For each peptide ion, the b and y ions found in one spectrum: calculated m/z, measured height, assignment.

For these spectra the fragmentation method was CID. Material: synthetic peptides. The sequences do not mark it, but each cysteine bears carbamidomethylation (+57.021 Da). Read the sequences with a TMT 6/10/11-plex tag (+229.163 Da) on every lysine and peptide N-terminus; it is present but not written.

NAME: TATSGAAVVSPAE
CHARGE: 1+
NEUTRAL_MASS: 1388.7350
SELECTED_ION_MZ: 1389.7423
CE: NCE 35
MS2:
402.26 <2> b2
503.30 <4> b3
590.33 <7> b4
647.36 <16> b5
718.39 <44> b6
789.43 <82> b7
887.45 <3> y10
888.50 <100> b8
987.57 <90> b9
988.49 <5> y11
1074.60 <73> b10
1171.65 <1> b11
1242.69 <11> b12

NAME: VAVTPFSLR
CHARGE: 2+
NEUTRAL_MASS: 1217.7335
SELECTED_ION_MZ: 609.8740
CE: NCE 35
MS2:
175.12 <5> y1
288.20 <3> y2
329.24 <38> b1
375.24 <3> y3
400.28 <37> b2
445.76 <1> y8++
499.34 <35> b3
522.30 <2> y4
600.39 <77> b4
619.36 <21> y5
720.40 <30> y6
819.47 <33> y7
844.51 <19> b6
890.51 <100> y8
931.55 <24> b7
1044.63 <16> b8

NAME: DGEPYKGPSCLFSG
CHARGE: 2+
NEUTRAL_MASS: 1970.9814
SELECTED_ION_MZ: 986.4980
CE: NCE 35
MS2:
345.20 <76> b1
402.22 <3> b2
531.26 <24> b3
603.33 <7> b7++
628.31 <2> b4
651.86 <3> b8++
672.84 <2> y10++
695.37 <7> b9++
721.37 <5> y11++
767.34 <2> y7
775.39 <37> b10++
791.38 <8> b5
814.40 <5> y13++
824.36 <10> y8
831.93 <66> b11++
905.47 <75> b12++
948.98 <42> b13++
1148.64 <24> b6
1181.62 <15> y9
1205.66 <12> b7
1441.73 <41> y11
1570.78 <2> y12
1627.80 <100> y13

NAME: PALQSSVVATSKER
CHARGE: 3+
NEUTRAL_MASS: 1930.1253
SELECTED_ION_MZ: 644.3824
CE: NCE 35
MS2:
304.16 <8> y2
327.22 <3> b1
374.73 <6> y4++
398.26 <42> b2
460.77 <8> y6++
510.31 <19> y7++
511.34 <47> b3
559.84 <17> y8++
603.36 <11> y9++
661.42 <8> y3
710.90 <28> y11++
726.43 <14> b5
748.45 <14> y4
767.44 <36> y12++
802.96 <17> y13++
813.47 <33> b6
814.49 <58> b12++
849.50 <28> y5
879.01 <100> b13++
912.54 <31> b7
920.54 <36> y6
1011.60 <8> b8
1019.60 <25> y7
1082.64 <6> b9
1118.67 <8> y8
1205.71 <6> y9
1292.74 <8> y10
1420.80 <3> y11

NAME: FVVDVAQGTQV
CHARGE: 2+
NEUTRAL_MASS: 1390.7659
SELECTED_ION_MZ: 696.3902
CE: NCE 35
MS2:
246.14 <12> y2
347.19 <5> y3
377.24 <3> b1
404.21 <12> y4
476.31 <6> b2
532.27 <58> y5
575.38 <22> b3
603.31 <44> y6
690.40 <8> b4
789.47 <69> b5
817.41 <9> y8
860.51 <100> b6
916.47 <5> y9
988.57 <70> b7
1015.54 <3> y10
1045.59 <16> b8
1146.64 <50> b9

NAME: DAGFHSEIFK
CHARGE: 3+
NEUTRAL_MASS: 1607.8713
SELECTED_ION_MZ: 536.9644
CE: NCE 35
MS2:
318.72 <1> y3++
345.20 <11> b1
376.28 <28> y1
379.20 <45> b5++
422.71 <34> b6++
473.26 <18> b3
487.23 <81> b7++
495.28 <7> y6++
523.34 <100> y2
543.77 <22> b8++
617.31 <13> b9++
620.32 <46> b4
632.85 <11> y9++
636.43 <49> y3
757.38 <12> b5
765.47 <23> y4
852.50 <26> y5

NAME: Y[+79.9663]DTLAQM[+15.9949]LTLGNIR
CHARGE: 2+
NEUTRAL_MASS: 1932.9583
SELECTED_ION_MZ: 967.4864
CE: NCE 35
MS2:
288.20 <4> y2
402.25 <9> y3
459.27 <32> y4
473.20 <15> b1
566.81 <2> y10++
572.35 <18> y5
588.23 <100> b2
673.40 <40> y6
689.27 <15> b3
731.39 <3> y13++
786.48 <24> y7
802.36 <35> b4
873.40 <42> b5
933.52 <20> y8
1001.45 <34> b6
1061.58 <20> y9
1132.61 <32> y10
1148.49 <13> b7
1245.70 <13> y11
1261.57 <22> b8
1346.75 <66> y12
1362.62 <4> b9
1461.77 <14> y13
1475.71 <2> b10
1532.73 <3> b11
1646.77 <6> b12
1759.85 <12> b13

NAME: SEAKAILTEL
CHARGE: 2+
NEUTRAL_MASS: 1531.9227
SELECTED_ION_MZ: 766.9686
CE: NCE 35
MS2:
317.20 <2> b1
446.24 <7> b2
473.29 <28> b5++
517.28 <2> b3
529.83 <50> b6++
586.38 <66> b7++
588.36 <2> y5
636.90 <45> b8++
701.42 <100> b9++
874.54 <3> b4
945.58 <5> b5
1016.66 <3> y7
1058.66 <7> b6
1087.69 <6> y8
1171.75 <5> b7
1216.73 <2> y9

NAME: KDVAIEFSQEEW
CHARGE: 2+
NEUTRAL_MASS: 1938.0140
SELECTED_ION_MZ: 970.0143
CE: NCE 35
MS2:
557.85 <21> b6++
587.43 <4> b1
631.38 <11> b7++
674.90 <10> b8++
702.46 <20> b2
738.93 <23> b9++
801.52 <8> b3
803.45 <59> b10++
825.34 <2> y6
867.97 <100> b11++
872.56 <16> b4
985.64 <16> b5
1114.69 <21> b6
1237.57 <1> y10
1261.76 <13> b7
1348.79 <5> b8
1476.85 <3> b9
1605.89 <2> b10

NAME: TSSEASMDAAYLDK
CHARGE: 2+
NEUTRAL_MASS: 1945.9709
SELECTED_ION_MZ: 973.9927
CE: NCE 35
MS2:
331.22 <7> b1
376.28 <74> y1
418.25 <6> b2
491.30 <16> y2
505.28 <8> b3
604.39 <19> y3
634.32 <32> b4
705.36 <21> b5
767.45 <30> y4
792.39 <19> b6
838.49 <17> y5
909.52 <92> y6
923.43 <13> b7
1024.55 <17> y7
1038.46 <100> b8
1109.50 <20> b9
1155.59 <12> y8
1180.54 <28> b10
1242.62 <21> y9
1313.66 <22> y10
1343.60 <19> b11
1442.70 <5> y11
1456.68 <12> b12
1529.74 <7> y12
1571.71 <64> b13
1616.77 <10> y13

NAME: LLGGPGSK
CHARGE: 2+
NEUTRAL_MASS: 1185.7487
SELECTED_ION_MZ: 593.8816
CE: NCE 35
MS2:
309.19 <2> y4++
337.71 <1> y5++
343.25 <73> b1
376.28 <21> y1
422.76 <1> y7++
456.34 <62> b2
463.31 <9> y2
513.36 <36> b3
520.33 <9> y3
570.38 <70> b4
617.38 <40> y4
667.43 <2> b5
674.40 <37> y5
724.46 <6> b6
731.42 <100> y6
811.49 <23> b7
844.51 <96> y7